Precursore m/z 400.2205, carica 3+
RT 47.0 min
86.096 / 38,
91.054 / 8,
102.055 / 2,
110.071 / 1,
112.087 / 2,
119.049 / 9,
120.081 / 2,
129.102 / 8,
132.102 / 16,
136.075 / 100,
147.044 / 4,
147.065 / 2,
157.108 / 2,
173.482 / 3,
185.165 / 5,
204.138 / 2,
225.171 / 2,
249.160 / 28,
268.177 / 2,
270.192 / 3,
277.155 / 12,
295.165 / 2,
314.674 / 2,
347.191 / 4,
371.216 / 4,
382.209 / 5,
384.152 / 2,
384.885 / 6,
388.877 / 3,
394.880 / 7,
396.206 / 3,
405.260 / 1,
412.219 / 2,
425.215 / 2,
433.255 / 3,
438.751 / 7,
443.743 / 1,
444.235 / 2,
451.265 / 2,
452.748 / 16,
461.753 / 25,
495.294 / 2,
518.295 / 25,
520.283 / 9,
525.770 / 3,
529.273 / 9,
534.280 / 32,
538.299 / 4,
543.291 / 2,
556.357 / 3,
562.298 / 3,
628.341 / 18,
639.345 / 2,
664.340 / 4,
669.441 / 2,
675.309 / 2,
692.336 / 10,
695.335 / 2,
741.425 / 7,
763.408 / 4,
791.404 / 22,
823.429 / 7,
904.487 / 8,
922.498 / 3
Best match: YLVKREDYL
How sure: confident, 99%
Lower-ranked matches: none in contention
Elemental formula: C56H87N13O16
Precursor error: +0.2 ppm
Bonds covered: 6 of 8
Observed mass: 1197.640 Da
Stretches of unproven order: R5-D7
Peaks accounted for:
86.096 / 38 L/I immonium,
91.054 / 8 none,
102.055 / 2 E immonium,
110.071 / 1 none,
112.087 / 2 R-NH3 immonium,
119.049 / 9 none,
120.081 / 2 none,
129.102 / 8 none,
132.102 / 16 y1,
136.075 / 100 Y immonium,
147.044 / 4 none,
147.065 / 2 none,
157.108 / 2 none,
173.482 / 3 none,
185.165 / 5 none,
204.138 / 2 none,
225.171 / 2 none,
249.160 / 28 a2,
268.177 / 2 none,
270.192 / 3 none,
277.155 / 12 b2,
295.165 / 2 y2,
314.674 / 2 none,
347.191 / 4 none,
371.216 / 4 none,
382.209 / 5 none,
384.152 / 2 none,
384.885 / 6 none,
388.877 / 3 none,
394.880 / 7 none,
396.206 / 3 none,
405.260 / 1 none,
412.219 / 2 y6++,
425.215 / 2 none,
433.255 / 3 none,
438.751 / 7 none,
443.743 / 1 b7-H2O++,
444.235 / 2 b7-NH3++,
451.265 / 2 none,
452.748 / 16 b7++,
461.753 / 25 y7++,
495.294 / 2 none,
518.295 / 25 y8++,
520.283 / 9 none,
525.770 / 3 b8-NH3++,
529.273 / 9 int(KRED),
534.280 / 32 b8++,
538.299 / 4 none,
543.291 / 2 none,
556.357 / 3 none,
562.298 / 3 none,
628.341 / 18 none,
639.345 / 2 none,
664.340 / 4 none,
669.441 / 2 none,
675.309 / 2 none,
692.336 / 10 none,
695.335 / 2 y5,
741.425 / 7 none,
763.408 / 4 none,
791.404 / 22 none,
823.429 / 7 y6,
904.487 / 8 b7,
922.498 / 3 y7

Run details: Species: Homo sapiens. Experimental condition: run type: fraction series; strain: SK-N-MC expressing HLA-A*02:01; material: cells; health: Ewing sarcoma; treatment: interferon gamma; dose: 100 IU/mL; time: 24 h; extract: HLA class I peptides (bb7.2 immunoprecipitation); fraction: 9. Digestion protocol: none (no protease). Acquisition: HCD on Orbitrap Fusion.